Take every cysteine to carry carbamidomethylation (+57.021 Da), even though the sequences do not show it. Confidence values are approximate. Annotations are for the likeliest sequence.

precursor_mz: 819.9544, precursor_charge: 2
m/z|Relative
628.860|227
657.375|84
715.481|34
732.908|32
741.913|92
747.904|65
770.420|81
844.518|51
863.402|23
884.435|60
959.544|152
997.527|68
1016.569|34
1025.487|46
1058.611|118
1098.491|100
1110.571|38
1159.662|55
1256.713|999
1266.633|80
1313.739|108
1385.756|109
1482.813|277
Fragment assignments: none
Suggested sequence: not identified

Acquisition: Sample organism: Arabidopsis thaliana. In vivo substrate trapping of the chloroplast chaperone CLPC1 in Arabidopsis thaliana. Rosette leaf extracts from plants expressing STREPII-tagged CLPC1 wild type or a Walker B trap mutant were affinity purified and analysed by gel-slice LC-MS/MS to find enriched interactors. Experimental condition: material: rosette leaf, StrepTactin affinity eluate. Proteins were digested with trypsin. Analysis was carried out on Q Exactive.